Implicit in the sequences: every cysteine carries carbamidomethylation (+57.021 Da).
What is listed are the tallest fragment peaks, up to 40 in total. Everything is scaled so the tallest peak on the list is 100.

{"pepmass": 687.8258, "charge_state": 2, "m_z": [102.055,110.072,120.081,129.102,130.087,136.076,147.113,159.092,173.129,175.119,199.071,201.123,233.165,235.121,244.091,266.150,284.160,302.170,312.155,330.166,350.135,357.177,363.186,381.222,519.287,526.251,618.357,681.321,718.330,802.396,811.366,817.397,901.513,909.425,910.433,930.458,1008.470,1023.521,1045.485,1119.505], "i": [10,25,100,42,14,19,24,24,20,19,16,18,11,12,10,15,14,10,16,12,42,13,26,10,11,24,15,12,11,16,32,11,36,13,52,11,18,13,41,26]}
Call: (ac)-SSIDQIYYSEK [high, 99%]
Formula: C61H91N13O23
Mass error: +1.4 ppm
Share of listed intensity explained: 34%
Bonds covered: 6 of 10
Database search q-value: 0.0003
From protein: Cyclin-dependent kinases regulatory subunit (NEMVEDRAFT_v1g227371, A7SPG3)
Location: 2-12
Neutral mass: 1373.637 Da
Stretches of unproven order: S1-I3, I6-Y7, S9-E10
Fragment ions: y1-H2O (129.102), y8 (1045.485), y3 (363.186), y1 (147.113), y4 (526.251), immonium Y (136.076), y6 (802.396), b3-H2O (312.155), b2-H2O (199.071), y1-NH3 (130.087), int. IDQ (357.177), b3 (330.166), y7 (930.458), a1 (102.055), a3 (302.170)

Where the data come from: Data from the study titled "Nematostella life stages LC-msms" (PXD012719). Sampled organism(s): Nematostella vectensis. Peptides were produced with trypsin as the protease. Instrument: Q Exactive. Processing: isotope clusters collapsed and converted to charge 1; other peaks left as measured.